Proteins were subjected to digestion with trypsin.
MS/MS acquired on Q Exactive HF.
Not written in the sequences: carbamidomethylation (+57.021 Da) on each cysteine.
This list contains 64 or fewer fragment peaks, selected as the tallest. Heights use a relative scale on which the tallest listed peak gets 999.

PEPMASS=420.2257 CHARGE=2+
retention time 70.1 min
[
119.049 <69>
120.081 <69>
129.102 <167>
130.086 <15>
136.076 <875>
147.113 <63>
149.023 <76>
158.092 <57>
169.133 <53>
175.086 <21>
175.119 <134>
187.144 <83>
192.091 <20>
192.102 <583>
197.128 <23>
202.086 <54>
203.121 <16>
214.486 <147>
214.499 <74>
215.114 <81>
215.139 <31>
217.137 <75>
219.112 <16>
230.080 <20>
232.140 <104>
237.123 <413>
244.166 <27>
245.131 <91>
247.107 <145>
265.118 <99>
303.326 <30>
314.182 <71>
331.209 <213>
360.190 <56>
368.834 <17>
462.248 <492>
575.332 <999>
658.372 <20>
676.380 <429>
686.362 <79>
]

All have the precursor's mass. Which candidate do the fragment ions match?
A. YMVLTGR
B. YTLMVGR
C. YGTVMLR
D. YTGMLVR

Option B: YTLMVGR. Matches among the b and y ions: 3 for A, 7 for B, 2 for C and 4 for D.

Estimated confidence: 99%
Annotation: 136.076 = Y immonium; 158.092 = y1-NH3; 175.119 = y1; 187.144 = int. TL-CO; 197.128 = int. TL-H2O; 215.114 = y2-NH3; 215.139 = int. TL; 217.137 = int. LM-CO; 232.140 = y2; 237.123 = a2; 245.131 = int. LM; 247.107 = b2-H2O; 265.118 = b2; 314.182 = y3-NH3; 331.209 = y3; 360.190 = b3-H2O; 462.248 = y4; 575.332 = y5; 658.372 = y6-H2O; 676.380 = y6